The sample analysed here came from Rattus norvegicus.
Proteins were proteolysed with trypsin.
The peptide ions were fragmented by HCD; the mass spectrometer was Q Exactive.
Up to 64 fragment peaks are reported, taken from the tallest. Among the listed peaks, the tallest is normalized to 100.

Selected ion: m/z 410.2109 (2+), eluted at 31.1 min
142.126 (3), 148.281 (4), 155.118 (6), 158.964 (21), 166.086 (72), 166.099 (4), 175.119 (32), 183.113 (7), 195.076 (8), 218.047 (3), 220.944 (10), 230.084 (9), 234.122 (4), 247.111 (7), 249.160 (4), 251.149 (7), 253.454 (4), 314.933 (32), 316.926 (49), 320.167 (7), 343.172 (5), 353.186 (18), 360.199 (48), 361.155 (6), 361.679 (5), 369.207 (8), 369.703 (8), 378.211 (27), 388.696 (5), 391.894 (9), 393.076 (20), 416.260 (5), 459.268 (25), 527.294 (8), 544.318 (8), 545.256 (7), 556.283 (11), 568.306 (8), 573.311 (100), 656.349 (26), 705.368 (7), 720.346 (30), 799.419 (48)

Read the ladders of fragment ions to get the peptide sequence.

The 2+ precursor at m/z 410.2109 corresponds to a neutral mass of 818.407 Da.

y series from the C-terminal end, starting value H2O + H+ (19.018):
y1 175.119: +156.101 = R
y3 360.199: +185.080 = a gap, perhaps A + N, or G + Q
y4 459.268: +99.069 = V
y5 573.311: +114.043 = N
y6 720.346: +147.035 = M(+15.99)
Going from the last y ion to the whole peptide (MH+): 99.07 = V

Take a proton (1.007) as the start and read the b series from the N-terminus:
b2 247.111: +246.104 = a gap, perhaps M(+15.99) + V
b3 361.155: +114.044 = N

Combined: VM[Oxidation]NV[gap 185.080]R. These steps give only the mass of each gap.

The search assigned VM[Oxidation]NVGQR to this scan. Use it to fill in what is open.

185.080: GQ, 185.080 by calculation
Total: 818.407 Da calculated, 818.407 Da from the precursor.

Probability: 99%
Fragment matches: y1 at 175.119 | b2-CH4SO at 183.113 | b2 at 247.111 | y3-NH3 at 343.172 | y3 at 360.199 | b3 at 361.155 | parent-CH4SO++ at 378.211 | y4 at 459.268 | y5-NH3 at 556.283 | y5 at 573.311 | y6-CH4SO at 656.349 | y6 at 720.346